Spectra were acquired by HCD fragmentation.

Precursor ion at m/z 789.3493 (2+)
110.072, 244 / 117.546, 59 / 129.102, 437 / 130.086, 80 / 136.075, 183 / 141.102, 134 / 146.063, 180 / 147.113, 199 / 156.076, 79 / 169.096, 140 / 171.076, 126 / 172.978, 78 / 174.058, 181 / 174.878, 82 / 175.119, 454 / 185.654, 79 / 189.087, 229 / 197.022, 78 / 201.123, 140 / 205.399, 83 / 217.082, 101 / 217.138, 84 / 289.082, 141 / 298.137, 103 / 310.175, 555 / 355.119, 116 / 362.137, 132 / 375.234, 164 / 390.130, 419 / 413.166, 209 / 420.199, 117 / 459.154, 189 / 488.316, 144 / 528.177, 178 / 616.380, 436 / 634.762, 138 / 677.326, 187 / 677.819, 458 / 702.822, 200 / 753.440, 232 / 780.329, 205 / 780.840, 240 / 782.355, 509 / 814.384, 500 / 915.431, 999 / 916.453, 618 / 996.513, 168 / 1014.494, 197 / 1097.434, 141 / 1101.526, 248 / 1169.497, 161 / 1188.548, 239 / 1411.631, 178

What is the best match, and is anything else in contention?
* [Acetyl]-MDTSSVTHTEHYK, probability 0.99

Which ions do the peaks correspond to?
imm H 110.072, y1-H2O 129.102, y1-NH3 130.086, imm Y 136.075, a1 146.063, y1 147.113, int(TS-H2O) 171.076, b1 174.058, int(TS) 189.087, int(VT) 201.123, int(DT) 217.082, b2 289.082, y2 310.175, a3 362.137, b3 390.130, b4-H2O 459.154, b11²⁺ 634.762, y5 677.326, y12²⁺ 702.822, parent-H2O²⁺ 780.329, parent-NH3²⁺ 780.840, y6 814.384, y7 915.431, y8 1014.494, y9 1101.526, y10 1188.548

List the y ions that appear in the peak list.
y1, y2, y5, y6, y7, y8, y9, y10 and y12.

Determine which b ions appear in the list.
b1, b2, b3 and b11.

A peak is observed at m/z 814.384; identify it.
For m/z 814.384, the assignment is y6: the last 6 residues (HTEHYK), charge 1+.

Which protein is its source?
Heterogeneous nuclear ribonucleoprotein R (HNRNPR, O43390), residues 19 to 31.